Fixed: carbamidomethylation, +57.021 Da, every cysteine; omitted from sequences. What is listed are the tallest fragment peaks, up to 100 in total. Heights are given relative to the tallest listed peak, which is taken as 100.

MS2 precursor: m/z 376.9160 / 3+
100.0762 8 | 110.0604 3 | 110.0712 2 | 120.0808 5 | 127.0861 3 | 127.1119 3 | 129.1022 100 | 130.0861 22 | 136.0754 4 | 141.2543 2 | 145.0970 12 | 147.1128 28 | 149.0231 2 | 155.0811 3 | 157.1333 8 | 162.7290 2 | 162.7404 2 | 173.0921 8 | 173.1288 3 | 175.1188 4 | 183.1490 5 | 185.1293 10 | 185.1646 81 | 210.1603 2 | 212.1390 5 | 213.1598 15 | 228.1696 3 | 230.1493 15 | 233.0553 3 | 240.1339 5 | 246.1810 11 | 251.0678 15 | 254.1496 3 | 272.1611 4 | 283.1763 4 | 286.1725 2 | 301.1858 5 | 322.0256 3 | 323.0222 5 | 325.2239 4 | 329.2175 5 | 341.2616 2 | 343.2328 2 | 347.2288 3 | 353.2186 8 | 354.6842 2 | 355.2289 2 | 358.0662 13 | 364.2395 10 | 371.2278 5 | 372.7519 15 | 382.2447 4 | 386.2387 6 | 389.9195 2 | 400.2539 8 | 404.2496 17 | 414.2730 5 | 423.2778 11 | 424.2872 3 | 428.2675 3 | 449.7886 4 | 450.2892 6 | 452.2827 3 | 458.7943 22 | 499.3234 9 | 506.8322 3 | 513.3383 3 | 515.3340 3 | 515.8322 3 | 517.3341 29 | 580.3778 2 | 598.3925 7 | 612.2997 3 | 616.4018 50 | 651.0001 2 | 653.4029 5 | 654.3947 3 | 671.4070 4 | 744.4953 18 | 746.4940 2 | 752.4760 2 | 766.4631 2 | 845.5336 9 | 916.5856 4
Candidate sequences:
1) VIATKVLGTVK (weak)
2) VLATKVLGTVK (weak)
Fragment assignments, taking the likeliest candidate: y1 = 147.1128 | y2 = 246.1810 | y3 = 347.2288 | y4 = 404.2496 | y5 = 517.3341 | y6 = 616.4018 | y7 = 744.4953 | y7(2+) = 372.7519 | y8(2+) = 423.2778 | y9 = 916.5856 | y9(2+) = 458.7943 | y10(2+) = 515.3340 | b2 = 213.1598 | b5 = 513.3383 | y1-18 = 129.1022 | y1-17 = 130.0861 | y2-18 = 228.1696 | y3-18 = 329.2175 | y4-18 = 386.2387 | y5-18 = 499.3234 | y6-18 = 598.3925 | y7-17(2+) = 364.2395 | y8-18(2+) = 414.2730 | y9-18(2+) = 449.7886 | a2 = 185.1646 | int AT-28 = 145.0970 | int AT-18 = 155.0811 | int IA-28 = 157.1333 | int AT = 173.0921 | int IA = 185.1293 | int TK-18 = 212.1390 | int TK = 230.1493 | int LGT-18 = 254.1496 | int LGT = 272.1611 | int ATK-18 = 283.1763 | int ATK = 301.1858 | int VLGT = 371.2278 | int ATKV = 400.2539

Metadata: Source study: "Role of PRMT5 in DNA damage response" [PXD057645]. Organism: Homo sapiens. The protein sample was treated with trypsin for digestion. The spectra come from Orbitrap Exploris 240, and fragmentation was by HCD.